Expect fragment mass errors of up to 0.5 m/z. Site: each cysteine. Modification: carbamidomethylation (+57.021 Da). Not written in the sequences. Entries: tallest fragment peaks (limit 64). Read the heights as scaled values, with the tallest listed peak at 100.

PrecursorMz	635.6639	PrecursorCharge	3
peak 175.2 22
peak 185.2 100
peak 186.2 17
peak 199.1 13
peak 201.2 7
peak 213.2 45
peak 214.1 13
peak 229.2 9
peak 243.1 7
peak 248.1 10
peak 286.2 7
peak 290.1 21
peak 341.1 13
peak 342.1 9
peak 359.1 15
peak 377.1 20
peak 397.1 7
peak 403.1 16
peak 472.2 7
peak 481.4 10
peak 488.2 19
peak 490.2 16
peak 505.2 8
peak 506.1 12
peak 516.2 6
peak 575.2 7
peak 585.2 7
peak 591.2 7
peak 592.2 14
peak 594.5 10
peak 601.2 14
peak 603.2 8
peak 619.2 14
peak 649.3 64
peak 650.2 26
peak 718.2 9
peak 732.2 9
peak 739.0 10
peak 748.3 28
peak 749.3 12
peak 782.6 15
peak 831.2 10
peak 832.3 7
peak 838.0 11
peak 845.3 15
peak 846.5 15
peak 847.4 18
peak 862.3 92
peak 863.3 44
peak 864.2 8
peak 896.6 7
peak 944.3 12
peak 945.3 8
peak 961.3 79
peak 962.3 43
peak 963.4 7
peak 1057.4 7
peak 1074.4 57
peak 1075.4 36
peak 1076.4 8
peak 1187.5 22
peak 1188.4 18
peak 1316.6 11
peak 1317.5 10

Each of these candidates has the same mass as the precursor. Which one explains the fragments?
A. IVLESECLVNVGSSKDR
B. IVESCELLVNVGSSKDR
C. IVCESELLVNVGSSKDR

B, i.e. IVESCELLVNVGSSKDR. b and y ions matched in the spectrum: 15 for A, 22 for B and 19 for C.

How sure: confident
Labelled peaks: 175.2 [y(1)]; 185.2 [a(2)]; 213.2 [b(2)]; 290.1 [y(2)]; 359.1 [y(10)+++]; 472.2 [y(9)-H2O++]; 481.4 [y(9)++]; 488.2 [y(4)-NH3]; 505.2 [y(4)]; 575.2 [y(5)-NH3]; 585.2 [y(11)-H2O++]; 592.2 [y(5)]; 594.5 [y(11)++]; 649.3 [y(6)]; 650.2 [y(6) isotope]; 718.2 [b(6)]; 739.0 [y(13)++]; 748.3 [y(7)]; 749.3 [y(7) isotope]; 782.6 [y(14)++]; 831.2 [b(7)]; 832.3 [b(7) isotope]; 838.0 [y(15)-H2O++]; 845.3 [y(8)-NH3]; 847.4 [y(15)++]; 862.3 [y(8)]; 863.3 [y(8) isotope]; 896.6 [y(16)++]; 944.3 [b(8)]; 945.3 [b(8) isotope]; 961.3 [y(9)]; 962.3 [y(9) isotope]; 1057.4 [y(10)-NH3]; 1074.4 [y(10)]; 1075.4 [y(10) isotope]; 1187.5 [y(11)]; 1188.4 [y(11) isotope]; 1316.6 [y(12)]; 1317.5 [y(12) isotope]